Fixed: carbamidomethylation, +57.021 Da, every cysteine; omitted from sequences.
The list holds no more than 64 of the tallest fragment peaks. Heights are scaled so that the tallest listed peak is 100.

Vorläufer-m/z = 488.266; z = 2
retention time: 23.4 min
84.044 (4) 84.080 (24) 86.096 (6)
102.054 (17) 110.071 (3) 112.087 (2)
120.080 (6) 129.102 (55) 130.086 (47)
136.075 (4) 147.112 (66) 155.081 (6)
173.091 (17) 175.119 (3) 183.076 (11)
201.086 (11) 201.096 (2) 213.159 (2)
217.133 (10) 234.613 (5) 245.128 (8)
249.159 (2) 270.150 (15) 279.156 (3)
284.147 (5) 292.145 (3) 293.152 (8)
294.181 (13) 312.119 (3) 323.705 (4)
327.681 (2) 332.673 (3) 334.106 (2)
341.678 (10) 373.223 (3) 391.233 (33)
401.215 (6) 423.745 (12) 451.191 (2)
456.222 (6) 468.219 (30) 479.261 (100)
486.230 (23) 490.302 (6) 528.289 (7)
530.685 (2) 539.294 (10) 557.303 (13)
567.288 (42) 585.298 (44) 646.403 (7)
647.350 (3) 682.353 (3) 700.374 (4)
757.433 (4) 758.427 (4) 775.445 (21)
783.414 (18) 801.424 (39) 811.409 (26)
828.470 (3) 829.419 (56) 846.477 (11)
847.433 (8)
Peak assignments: [(147.112, "y(1)"), (294.181, "y(2)"), (391.233, "y(3)"), (490.302, "y(4)"), (646.403, "y(5)"), (323.705, "y(5)++"), (775.445, "y(6)"), (846.477, "y(7)"), (423.745, "y(7)++"), (201.086, "b(2)"), (486.230, "b(4)"), (585.298, "b(5)"), (293.152, "b(5)++"), (682.353, "b(6)"), (341.678, "b(6)++"), (829.419, "b(7)"), (129.102, "y(1)-H2O"), (130.086, "y(1)-NH3"), (373.223, "y(3)-H2O"), (757.433, "y(6)-H2O"), (828.470, "y(7)-H2O"), (183.076, "b(2)-H2O"), (312.119, "b(3)-H2O"), (468.219, "b(4)-H2O"), (234.613, "b(4)-H2O++"), (567.288, "b(5)-H2O"), (284.147, "b(5)-H2O++"), (332.673, "b(6)-H2O++"), (811.409, "b(7)-H2O"), (102.054, "a(1)"), (173.091, "a(2)"), (557.303, "a(5)"), (801.424, "a(7)"), (479.261, "parent-H2O++"), (217.133, "int(PF-CO)"), (245.128, "int(PF)"), (84.044, "imm(E-H2O)"), (84.080, "imm(K-NH3)"), (112.087, "imm(R-NH3)"), (120.080, "imm(F)")]
Likeliest peptide: EAERVPFK (prob. 99%)
Mods: none
Chemical formula: C44H70N12O13
Theoretical neutral mass: 974.5185 Da
Intensity explained: 86%
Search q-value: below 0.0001
Protein: Chaperone protein DnaK (dnaK, A0A2G8I9B2)
Protein positions: 83-90
Order taken from the database: none

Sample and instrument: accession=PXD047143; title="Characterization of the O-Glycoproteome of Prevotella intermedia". The sample was sourced from Prevotella intermedia ATCC 25611 = DSM 20706. The sample: strain: ATCC 25611. Enzyme: trypsin. What were the spectra measured on? Orbitrap Fusion Lumos.